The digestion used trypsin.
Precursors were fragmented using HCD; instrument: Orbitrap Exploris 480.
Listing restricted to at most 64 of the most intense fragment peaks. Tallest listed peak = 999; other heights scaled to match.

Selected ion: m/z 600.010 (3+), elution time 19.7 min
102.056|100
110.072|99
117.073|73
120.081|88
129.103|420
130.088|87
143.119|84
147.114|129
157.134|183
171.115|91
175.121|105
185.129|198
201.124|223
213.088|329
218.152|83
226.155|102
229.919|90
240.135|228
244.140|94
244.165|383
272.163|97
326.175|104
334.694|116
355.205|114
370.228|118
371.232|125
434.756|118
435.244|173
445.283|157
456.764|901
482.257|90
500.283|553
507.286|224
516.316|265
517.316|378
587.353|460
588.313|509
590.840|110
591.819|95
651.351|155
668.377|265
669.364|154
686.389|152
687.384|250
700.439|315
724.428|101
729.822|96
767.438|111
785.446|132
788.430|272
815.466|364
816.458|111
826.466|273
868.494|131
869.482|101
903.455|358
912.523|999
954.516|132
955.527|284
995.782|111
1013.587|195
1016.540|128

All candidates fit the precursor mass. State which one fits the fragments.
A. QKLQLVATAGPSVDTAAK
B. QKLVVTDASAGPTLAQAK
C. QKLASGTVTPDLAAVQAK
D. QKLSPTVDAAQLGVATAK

Choice C, QKLASGTVTPDLAAVQAK. Tally of matched b and y ions: 4 for A, 5 for B, 13 for C and 5 for D.

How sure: confident, 99%
Peak assignments: 912.52 y9, 456.76 y9^2, 587.35 y6, 129.10 y1-H2O, 815.47 y8, 213.09 internal PD, 700.44 y7, 826.47 b17^2, 516.32 y5, 668.38 b7-H2O, 240.14 b2-NH3, 507.29 y10^2, 201.12 y2-NH3, 185.13 internal LA, 157.13 internal LA-CO, 435.24 b9-NH3^2, 445.28 y4, 669.36 b7-NH3, 686.39 b7, 785.45 b8, 868.49 b9-H2O, 147.11 y1, 434.76 b9-H2O^2, 334.69 b7-H2O^2, 767.44 b8-H2O, 326.18 internal PDL, 869.48 b9-NH3, 272.16 internal LAS, 171.12 internal AV, 120.08 b2-H2O^2, 130.09 y1-NH3, 143.12 internal AV-CO, 218.15 y2